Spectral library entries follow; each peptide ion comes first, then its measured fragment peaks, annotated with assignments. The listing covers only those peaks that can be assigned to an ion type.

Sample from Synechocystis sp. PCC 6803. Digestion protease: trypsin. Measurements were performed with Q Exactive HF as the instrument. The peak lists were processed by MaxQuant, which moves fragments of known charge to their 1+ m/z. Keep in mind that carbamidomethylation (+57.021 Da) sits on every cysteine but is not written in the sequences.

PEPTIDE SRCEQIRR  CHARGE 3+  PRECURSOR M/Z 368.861
102.055 5 E immonium
112.087 10 R-NH3 immonium
175.119 26 y1
227.114 16 b2-NH3
244.140 7 b2
286.684 9 y4^2
314.193 11 y2-NH3
404.170 5 b3
427.277 11 y3-NH3
533.213 14 b4
661.271 6 b5
861.434 20 y6
930.456 6 b7
1104.567 100 precursor
Estimated probability: 99%

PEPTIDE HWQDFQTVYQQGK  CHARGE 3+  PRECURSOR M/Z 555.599
101.071 16 Q immonium
110.072 67 H immonium
120.081 100 F immonium
129.102 53 y1-H2O
130.087 9 y1-NH3
136.076 68 Y immonium
147.113 24 y1
173.128 70 int(TV-CO)
201.123 18 int(TV)
315.165 23 y3-NH3
324.145 20 b2
332.193 17 y3
434.193 9 b3-H2O
567.230 60 b4
623.313 51 y5
714.300 13 b5
722.384 16 y6
823.430 29 y7
Estimated probability: 99%

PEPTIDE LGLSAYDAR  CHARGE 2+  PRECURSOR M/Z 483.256
136.076 22 Y immonium
143.118 18 a2
158.092 20 y1-NH3
171.113 18 b2
175.119 14 y1
246.156 50 y2
524.246 14 y4
595.283 26 y5
682.315 100 y6
795.399 14 y7
852.420 55 y8
Estimated probability: 99%

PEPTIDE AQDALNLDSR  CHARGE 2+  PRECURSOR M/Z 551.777
175.119 4 y1
183.076 24 b2-NH3
200.103 48 b2
262.151 51 y2
298.103 9 b3-NH3
315.129 17 b3
377.177 6 y3
490.264 5 y4
604.304 33 y5
717.388 30 y6
788.425 26 y7
886.428 6 y8-NH3
903.452 100 y8
1014.483 12 y9-NH3
Estimated probability: 99%

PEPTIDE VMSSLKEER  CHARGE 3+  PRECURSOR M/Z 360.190
104.053 62 M immonium
147.076 12 int(SS-CO)
175.071 11 int(SS)
175.119 31 y1
191.085 22 int(MS-CO)
203.121 69 a2
219.079 16 int(MS)
304.161 58 y2
337.695 10 y5^2
433.204 55 y3
561.298 100 y4
674.382 46 y5
761.414 61 y6
848.446 97 y7
979.487 28 y8
Estimated probability: 99%